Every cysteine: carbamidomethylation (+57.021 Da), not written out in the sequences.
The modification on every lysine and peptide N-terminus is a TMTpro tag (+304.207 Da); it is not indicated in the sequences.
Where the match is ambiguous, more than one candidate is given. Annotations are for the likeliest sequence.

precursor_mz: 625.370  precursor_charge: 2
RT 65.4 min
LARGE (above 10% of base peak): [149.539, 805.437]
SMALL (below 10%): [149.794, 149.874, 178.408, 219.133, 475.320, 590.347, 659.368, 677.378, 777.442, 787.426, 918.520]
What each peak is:
* 219.13 = y2
* 475.32 = b2
* 590.35 = b3
* 677.38 = b4
* 805.44 = b5
* 918.52 = b6
* 659.37 = b4-18
* 787.43 = b5-18
* 777.44 = a5
Candidate sequences:
1) GLDSQLISL (99%)
Share of listed intensity explained: 22%
Backbone bonds with an ion: 6 of 8
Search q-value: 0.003
From protein: REST corepressor 2 (RCOR2, Q8IZ40)
Position in protein: 286-294
Protein's organism: Homo sapiens
Peptide ends: one end was not made by the enzyme
Order taken from the database: G1-L2, S8-L9

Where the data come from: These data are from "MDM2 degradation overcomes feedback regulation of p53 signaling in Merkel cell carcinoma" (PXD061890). Sample species: Homo sapiens. Protein digestion was performed with trypsin. Fragmentation by HCD; spectra measured on Orbitrap Fusion Lumos.